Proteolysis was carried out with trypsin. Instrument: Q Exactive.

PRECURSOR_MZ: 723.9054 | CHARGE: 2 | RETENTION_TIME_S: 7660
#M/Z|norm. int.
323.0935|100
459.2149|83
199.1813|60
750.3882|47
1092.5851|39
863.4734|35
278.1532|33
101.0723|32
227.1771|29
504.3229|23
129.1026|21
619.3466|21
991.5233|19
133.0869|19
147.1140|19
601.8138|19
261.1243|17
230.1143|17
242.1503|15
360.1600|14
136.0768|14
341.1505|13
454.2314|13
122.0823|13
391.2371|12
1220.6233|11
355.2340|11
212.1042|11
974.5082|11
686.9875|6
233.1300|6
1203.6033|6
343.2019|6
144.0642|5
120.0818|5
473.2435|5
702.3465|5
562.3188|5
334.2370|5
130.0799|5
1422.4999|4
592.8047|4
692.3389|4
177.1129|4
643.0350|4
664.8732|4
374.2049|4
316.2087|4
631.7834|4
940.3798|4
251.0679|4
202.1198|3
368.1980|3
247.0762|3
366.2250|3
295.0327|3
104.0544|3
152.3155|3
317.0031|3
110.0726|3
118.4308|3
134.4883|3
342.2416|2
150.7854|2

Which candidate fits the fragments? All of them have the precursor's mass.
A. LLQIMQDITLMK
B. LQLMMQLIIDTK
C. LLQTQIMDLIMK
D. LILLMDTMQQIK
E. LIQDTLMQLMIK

The answer is C. A count of matched b and y ions gives 7 for A, 4 for B, 12 for C, 3 for D and 7 for E.

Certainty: 99%
Fragment annotation:
Q immonium: 101.0723
M immonium: 104.0544
y1-H2O: 129.1026
y1: 147.1140
a2: 199.1813
int QT-CO: 202.1198
int QT-H2O: 212.1042
b2: 227.1771
int QT: 230.1143
int LQ: 242.1503
int MD: 247.0762
y2-NH3: 261.1243
y2: 278.1532
b3: 355.2340
int IMD: 360.1600
y3-NH3: 374.2049
y3: 391.2371
int IMDL: 473.2435
y4: 504.3229
y10-H2O^2: 601.8138
y5: 619.3466
y6: 750.3882
y7: 863.4734
y8-NH3: 974.5082
y8: 991.5233
y9: 1092.5851
y10-NH3: 1203.6033
y10: 1220.6233